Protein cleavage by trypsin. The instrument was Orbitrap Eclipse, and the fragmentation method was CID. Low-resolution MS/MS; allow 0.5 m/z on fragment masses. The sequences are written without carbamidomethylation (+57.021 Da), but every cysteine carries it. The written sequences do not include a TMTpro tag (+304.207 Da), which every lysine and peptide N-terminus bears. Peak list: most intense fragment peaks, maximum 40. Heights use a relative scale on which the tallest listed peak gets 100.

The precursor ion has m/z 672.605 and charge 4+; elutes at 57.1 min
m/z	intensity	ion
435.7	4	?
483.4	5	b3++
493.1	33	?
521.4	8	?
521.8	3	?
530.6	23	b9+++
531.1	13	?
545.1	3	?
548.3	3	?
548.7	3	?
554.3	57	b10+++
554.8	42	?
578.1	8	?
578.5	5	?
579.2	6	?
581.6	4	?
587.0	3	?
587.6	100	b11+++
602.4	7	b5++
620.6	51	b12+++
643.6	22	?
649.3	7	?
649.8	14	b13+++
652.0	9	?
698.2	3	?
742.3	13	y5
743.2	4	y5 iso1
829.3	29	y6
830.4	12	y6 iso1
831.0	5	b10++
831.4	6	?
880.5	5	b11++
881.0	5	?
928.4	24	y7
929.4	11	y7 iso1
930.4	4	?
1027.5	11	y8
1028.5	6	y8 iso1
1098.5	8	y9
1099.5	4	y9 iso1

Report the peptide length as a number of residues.
A total of 18 residues.

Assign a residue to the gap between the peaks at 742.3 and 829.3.
The spacing comes out at 87.0. That corresponds to serine (S), residue mass 87.0.

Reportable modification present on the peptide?
None to report.

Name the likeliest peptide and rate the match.
KVETHTGDIAVVSYCEDR, 0.99

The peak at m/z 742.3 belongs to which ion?
What appears at m/z 742.3 is y5, namely the last 5 residues (YCEDR), charge 1+.

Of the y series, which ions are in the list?
y5, y6, y7, y8 and y9.

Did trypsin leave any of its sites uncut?
1, namely after K1.